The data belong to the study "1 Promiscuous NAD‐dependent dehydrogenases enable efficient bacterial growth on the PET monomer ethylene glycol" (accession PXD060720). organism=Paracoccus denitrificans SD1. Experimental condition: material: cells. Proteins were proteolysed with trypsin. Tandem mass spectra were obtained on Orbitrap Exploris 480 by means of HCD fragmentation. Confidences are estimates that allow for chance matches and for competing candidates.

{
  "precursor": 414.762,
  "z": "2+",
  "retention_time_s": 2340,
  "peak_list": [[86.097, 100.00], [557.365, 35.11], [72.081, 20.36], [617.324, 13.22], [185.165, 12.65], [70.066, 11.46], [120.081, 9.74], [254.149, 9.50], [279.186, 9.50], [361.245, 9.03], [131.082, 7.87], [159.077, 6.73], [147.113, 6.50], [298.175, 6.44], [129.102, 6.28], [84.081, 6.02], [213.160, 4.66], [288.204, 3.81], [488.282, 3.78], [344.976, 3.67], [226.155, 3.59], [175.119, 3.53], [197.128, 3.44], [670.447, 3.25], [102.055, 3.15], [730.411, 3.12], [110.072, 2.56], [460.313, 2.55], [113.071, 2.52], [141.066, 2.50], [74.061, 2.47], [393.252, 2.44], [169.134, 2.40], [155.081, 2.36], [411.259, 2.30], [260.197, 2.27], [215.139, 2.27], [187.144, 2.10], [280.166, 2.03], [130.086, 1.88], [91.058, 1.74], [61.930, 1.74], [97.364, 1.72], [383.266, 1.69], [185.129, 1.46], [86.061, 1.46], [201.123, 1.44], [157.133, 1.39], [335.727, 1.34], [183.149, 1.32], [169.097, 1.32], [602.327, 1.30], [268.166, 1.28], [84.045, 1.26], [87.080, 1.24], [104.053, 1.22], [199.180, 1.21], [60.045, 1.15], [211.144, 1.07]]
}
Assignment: GTIPVTLK, almost certain, 99%
Mods: none | Chemical formula: C38H69N9O11 | Backbone bonds with an ion: 6 of 7 | From protein: Alpha-2-macroglobulin domain protein (Pden_2364, A1B4L0) | Protein positions: 1082-1089
Peak labels: 70.066: imm. P, 72.081: imm. V, 74.061: imm. T, 84.081: imm. K-NH3, 86.097: imm. L/I, 129.102: y1-H2O, 130.086: y1-NH3, 131.082: a2, 141.066: b2-H2O, 147.113: y1, 159.077: b2, 169.134: internal-PV-CO, 183.149: internal-IP-CO, 187.144: internal-TI-CO, 197.128: internal-PV, 201.123: internal-VT, 211.144: internal-IP, 215.139: internal-TI, 254.149: b3-H2O, 260.197: y2, 279.186: y5²⁺, 280.166: internal-PVT-H2O, 298.175: internal-PVT, 335.727: y6²⁺, 361.245: y3, 411.259: internal-TIPV, 460.313: y4, 557.365: y5, 670.447: y6